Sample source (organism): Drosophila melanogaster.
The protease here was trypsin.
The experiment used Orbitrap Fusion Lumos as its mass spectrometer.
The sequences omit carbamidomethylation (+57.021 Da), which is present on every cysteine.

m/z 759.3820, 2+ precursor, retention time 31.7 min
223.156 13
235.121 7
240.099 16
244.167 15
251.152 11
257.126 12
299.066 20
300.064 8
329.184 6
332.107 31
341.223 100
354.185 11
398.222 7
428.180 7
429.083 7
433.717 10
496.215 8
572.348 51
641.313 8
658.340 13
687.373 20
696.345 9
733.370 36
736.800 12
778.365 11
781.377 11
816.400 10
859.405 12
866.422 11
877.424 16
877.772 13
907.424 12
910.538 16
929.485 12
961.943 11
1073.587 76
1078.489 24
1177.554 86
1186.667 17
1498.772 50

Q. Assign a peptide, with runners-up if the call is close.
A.
1. GNCIYAVHYVPPK - 99%

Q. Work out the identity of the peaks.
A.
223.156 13 n/a
235.121 7 n/a
240.099 16 n/a
244.167 15 y2
251.152 11 n/a
257.126 12 n/a
299.066 20 n/a
300.064 8 n/a
329.184 6 n/a
332.107 31 b3
341.223 100 y3
354.185 11 n/a
398.222 7 n/a
428.180 7 n/a
429.083 7 n/a
433.717 10 n/a
496.215 8 n/a
572.348 51 n/a
641.313 8 n/a
658.340 13 n/a
687.373 20 n/a
696.345 9 n/a
733.370 36 n/a
736.800 12 n/a
778.365 11 b7
781.377 11 n/a
816.400 10 n/a
859.405 12 n/a
866.422 11 n/a
877.424 16 n/a
877.772 13 n/a
907.424 12 n/a
910.538 16 y8
929.485 12 n/a
961.943 11 n/a
1073.587 76 y9
1078.489 24 b9
1177.554 86 b10
1186.667 17 y10
1498.772 50 n/a

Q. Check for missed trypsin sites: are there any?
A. No site was missed.

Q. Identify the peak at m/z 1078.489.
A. That's b9 at m/z 1078.489, in other words the first 9 residues (GNCIYAVHY), charge 1+.